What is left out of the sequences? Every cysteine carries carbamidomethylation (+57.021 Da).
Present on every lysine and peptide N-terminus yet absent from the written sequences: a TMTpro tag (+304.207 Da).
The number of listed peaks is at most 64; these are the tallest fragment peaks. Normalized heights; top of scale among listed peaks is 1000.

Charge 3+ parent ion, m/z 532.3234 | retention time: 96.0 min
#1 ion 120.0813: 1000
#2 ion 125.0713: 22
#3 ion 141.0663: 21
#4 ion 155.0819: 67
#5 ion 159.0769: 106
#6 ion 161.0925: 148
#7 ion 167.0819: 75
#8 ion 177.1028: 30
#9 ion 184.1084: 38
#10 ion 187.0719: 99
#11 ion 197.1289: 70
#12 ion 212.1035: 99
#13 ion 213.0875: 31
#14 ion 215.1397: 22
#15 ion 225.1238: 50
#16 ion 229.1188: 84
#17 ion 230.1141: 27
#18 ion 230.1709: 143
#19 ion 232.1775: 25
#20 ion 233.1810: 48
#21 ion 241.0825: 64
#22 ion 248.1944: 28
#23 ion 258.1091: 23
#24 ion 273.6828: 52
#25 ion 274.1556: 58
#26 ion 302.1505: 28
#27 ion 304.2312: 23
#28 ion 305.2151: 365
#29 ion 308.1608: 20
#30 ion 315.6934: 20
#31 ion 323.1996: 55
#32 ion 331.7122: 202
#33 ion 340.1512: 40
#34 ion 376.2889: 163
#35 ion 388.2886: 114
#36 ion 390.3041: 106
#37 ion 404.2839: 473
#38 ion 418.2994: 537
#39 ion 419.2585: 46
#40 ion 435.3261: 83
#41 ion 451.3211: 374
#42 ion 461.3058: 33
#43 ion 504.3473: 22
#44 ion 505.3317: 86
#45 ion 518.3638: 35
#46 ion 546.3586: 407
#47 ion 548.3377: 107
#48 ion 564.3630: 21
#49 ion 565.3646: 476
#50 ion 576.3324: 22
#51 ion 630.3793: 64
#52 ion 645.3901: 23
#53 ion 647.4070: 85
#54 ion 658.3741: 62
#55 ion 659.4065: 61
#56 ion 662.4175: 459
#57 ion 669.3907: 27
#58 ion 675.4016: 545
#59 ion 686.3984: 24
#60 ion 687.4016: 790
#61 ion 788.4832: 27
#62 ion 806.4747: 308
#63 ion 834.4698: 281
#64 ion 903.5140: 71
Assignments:
m/z 451.3211: y1
m/z 565.3646: y2
m/z 662.4175: y3
m/z 331.7122: y3^2
m/z 404.2839: b1
m/z 630.3793: b3
m/z 687.4016: b4
m/z 834.4698: b5
m/z 548.3377: y2-17
m/z 645.3901: y3-17
m/z 323.1996: y3-17^2
m/z 669.3907: b4-18
m/z 376.2889: a1
m/z 505.3317: a2
m/z 659.4065: a4
m/z 806.4747: a5
m/z 155.0819: int PG
m/z 184.1084: int PN-28
m/z 197.1289: int VP
m/z 212.1035: int PN
m/z 302.1505: int PGF
m/z 120.0813: F immonium
m/z 305.2151: intact tag
Sequence: VEPGFVPNK
Match confidence: confident, 99%
Calculated mass: 1593.9376 Da; Mass error: +6.8 ppm; Matched intensity: 62%; Taxon: Rattus norvegicus; Order not fixed by the main ion series: E2-P3

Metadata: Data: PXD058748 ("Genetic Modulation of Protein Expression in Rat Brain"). Species of origin: Rattus norvegicus. Experimental condition: material: whole brain. Protease for the digest: trypsin. Note that the data were acquired on Orbitrap Fusion with HCD fragmentation.